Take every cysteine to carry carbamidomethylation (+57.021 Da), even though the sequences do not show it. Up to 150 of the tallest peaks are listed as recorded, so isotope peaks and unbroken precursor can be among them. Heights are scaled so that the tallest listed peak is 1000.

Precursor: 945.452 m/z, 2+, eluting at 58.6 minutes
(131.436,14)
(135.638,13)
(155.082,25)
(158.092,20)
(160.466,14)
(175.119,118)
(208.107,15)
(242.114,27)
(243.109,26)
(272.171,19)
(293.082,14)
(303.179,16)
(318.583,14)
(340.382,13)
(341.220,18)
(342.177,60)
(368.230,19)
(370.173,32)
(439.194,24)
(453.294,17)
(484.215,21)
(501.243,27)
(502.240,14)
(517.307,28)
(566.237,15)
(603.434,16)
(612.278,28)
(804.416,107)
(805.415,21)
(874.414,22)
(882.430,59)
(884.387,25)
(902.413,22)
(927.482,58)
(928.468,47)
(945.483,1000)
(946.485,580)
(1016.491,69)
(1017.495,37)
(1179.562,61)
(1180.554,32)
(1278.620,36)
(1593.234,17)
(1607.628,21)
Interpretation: PGSGANQVYPDKQNMQR, 99%
PTMs: none | Elemental formula: C78H124N26O27S | Monoisotopic mass: 1888.8850 Da | Explained intensity: 26% | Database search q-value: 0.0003 | Protein match: Uncharacterized protein (CHLRE_06g263200v5, A0A2K3DMU7) | Protein positions: 177-193 | Protein's organism: Chlamydomonas reinhardtii | Precursor neutral mass: 1888.889 Da
Identified fragments: 155.082 -> b2; 158.092 -> y1-17; 175.119 -> y1; 242.114 -> b3; 243.109 -> NQ internal; 303.179 -> y2; 342.177 -> a5; 370.173 -> b5; 484.215 -> b6; 612.278 -> b7; 804.416 -> y6; 805.415 -> y6 M+1; 874.414 -> b9; 902.413 -> y7-17; 1016.491 -> y8; 1017.495 -> y8 M+1; 1179.562 -> y9; 1278.620 -> y10

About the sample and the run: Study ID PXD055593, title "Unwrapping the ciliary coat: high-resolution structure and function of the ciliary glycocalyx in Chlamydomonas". The sample comes from Chlamydomonas reinhardtii. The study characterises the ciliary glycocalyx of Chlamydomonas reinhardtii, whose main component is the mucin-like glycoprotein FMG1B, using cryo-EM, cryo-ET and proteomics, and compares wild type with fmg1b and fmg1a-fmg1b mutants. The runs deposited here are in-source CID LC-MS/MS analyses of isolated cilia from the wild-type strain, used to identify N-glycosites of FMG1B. Sample details: strain: M32; genotype: wild type; material: isolated cilia. Protein cleavage by trypsin. Spectra were recorded on Q Exactive HF using HCD fragmentation.